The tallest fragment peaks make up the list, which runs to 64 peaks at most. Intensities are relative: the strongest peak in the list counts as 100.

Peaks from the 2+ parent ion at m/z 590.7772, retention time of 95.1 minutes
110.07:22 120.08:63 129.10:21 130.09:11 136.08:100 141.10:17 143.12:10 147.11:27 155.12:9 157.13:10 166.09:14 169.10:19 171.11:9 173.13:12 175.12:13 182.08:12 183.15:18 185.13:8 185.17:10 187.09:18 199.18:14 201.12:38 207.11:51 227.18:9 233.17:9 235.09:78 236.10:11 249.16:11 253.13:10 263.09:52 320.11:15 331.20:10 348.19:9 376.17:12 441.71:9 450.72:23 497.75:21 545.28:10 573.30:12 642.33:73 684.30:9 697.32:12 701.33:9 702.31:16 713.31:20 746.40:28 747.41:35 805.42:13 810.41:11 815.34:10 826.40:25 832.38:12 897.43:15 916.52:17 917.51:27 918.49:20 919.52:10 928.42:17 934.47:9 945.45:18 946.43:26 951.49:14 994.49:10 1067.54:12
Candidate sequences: {"ADPALC[+45.9877]FLER": "90%"}
Modified residues: methylthio (MMTS) blocking on C6 | Error: -1.5 ppm | Matched intensity: 13% | Bonds covered: 5 of 9 | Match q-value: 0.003 | Precursor neutral mass: 1179.540 Da | Order taken from the database: A1-D2, C6-E9
Explained peaks:
y1 175.12
y5 713.31
y6 826.40
y7 897.43
y8 994.49
y8^2+ 497.75
immonium F 120.08

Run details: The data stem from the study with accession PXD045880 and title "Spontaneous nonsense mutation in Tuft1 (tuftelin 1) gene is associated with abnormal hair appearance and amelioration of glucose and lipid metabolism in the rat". The sample is from Rattus norvegicus. The sample: strain: BXH6 recombinant inbred; material: liver; genotype: wild type. Digestion: trypsin. Instrument: Orbitrap Exploris 480, HCD.